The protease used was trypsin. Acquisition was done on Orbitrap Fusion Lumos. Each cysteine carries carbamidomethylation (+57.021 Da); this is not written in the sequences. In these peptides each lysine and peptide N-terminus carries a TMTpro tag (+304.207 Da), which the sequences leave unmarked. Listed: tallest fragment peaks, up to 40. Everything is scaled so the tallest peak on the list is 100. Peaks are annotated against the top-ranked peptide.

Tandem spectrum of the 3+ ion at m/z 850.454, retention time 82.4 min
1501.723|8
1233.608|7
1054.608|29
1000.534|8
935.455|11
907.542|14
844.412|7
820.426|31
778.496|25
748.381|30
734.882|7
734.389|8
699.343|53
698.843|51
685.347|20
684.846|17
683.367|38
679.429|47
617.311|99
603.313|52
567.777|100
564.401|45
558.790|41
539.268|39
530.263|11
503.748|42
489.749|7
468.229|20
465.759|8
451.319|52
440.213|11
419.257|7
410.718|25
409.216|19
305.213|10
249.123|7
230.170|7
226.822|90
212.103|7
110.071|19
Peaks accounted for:
110.071 → H immonium
305.213 → intact tag
410.718 → b4²⁺
419.257 → b1
451.319 → y1
468.229 → b5²⁺
503.748 → b6²⁺
530.263 → b7-H2O²⁺
539.268 → b7²⁺
564.401 → y2
567.777 → b8²⁺
617.311 → b9²⁺
679.429 → y3
683.367 → b3
698.843 → b10²⁺
699.343 → b10²⁺+i
748.381 → b11²⁺
778.496 → y4
820.426 → b4
907.542 → y5
935.455 → b5
1054.608 → y6
1233.608 → b9
Leading candidate: NTYHN[Deamidated]AAGVYVFEVDLK [0.99]
Mods: deamidation on N5 | Chemical formula: C105[13C]14H179N23[15N]4O34 | Theoretical neutral mass: 2548.3459 Da | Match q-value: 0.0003 | Taxon: Bdellovibrio bacteriovorus | Observed mass: 2548.340 Da | Residues whose order the peaks leave open: T2-Y3